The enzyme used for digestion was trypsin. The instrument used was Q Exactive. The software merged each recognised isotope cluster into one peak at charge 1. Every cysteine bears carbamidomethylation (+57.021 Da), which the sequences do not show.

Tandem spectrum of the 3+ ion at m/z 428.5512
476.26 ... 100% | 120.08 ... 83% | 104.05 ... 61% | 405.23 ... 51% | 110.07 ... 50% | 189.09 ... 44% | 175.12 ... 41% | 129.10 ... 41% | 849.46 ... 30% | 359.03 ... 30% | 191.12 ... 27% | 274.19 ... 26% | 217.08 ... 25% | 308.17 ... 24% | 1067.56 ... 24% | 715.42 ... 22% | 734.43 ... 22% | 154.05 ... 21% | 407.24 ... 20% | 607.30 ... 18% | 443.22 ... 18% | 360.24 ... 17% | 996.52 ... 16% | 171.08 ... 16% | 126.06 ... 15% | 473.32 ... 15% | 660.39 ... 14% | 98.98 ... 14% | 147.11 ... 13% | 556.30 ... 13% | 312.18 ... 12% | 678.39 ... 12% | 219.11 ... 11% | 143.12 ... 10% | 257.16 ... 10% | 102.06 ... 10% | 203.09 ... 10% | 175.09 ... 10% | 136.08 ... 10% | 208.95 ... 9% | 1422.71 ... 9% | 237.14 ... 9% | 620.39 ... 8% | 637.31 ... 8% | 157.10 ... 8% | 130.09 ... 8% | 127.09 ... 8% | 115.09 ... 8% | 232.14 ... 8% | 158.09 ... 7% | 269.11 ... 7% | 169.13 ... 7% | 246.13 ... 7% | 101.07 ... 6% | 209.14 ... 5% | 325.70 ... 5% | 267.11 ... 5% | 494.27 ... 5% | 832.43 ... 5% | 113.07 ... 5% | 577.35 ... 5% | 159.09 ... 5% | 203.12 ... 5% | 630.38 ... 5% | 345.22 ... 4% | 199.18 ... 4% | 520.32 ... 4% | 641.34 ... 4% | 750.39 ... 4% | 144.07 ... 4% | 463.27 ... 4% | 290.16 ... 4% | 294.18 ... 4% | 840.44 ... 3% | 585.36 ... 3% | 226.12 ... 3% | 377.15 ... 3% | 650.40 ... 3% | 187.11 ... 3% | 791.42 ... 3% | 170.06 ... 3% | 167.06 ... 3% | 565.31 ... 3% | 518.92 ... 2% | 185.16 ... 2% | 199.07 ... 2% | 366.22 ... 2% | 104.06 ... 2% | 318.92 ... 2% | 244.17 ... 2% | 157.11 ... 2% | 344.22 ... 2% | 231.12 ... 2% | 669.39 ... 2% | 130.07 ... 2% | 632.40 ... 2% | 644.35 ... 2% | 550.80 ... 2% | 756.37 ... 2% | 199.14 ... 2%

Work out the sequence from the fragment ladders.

The precursor sits at m/z 428.5512 with charge 3+, so the neutral mass is 1282.632 Da.

Start at 19.018 (water plus a proton) and follow the y series from the C-terminus:
y1 147.11: +128.09 = K
y3 360.24: +213.13 = perhaps G + R, or N + V (order unknown)
y4 473.32: +113.08 = L/I
y5 620.39: +147.07 = F
y6 734.43: +114.04 = N
y7 849.46: +115.03 = D
y8 996.52: +147.06 = F
y9 1067.56: +71.04 = A
Remaining mass between the last y ion and MH+: 216.08 = perhaps D + T, or E + S (order unknown)

Reading, N- to C-terminus: {216.08}AFDNFL{213.13}K (unresolved stretches are given as masses). Each L may be isoleucine.

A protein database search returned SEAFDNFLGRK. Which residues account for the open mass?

SE weighs 216.075, for the gap of 216.08.
GR weighs 213.123, for the gap of 213.13.
Total: 1282.631 Da calculated, 1282.632 Da from the precursor.

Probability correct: 0.99
Fragment matches: 102.06 -> E immonium, 120.08 -> F immonium, 129.10 -> y(1)-H2O, 130.09 -> y(1)-NH3, 147.11 -> y(1), 189.09 -> a(2), 199.07 -> b(2)-H2O, 217.08 -> b(2), 360.24 -> y(3), 377.15 -> int. FDN, 473.32 -> y(4), 620.39 -> y(5), 734.43 -> y(6), 832.43 -> y(7)-NH3, 849.46 -> y(7), 996.52 -> y(8), 1067.56 -> y(9)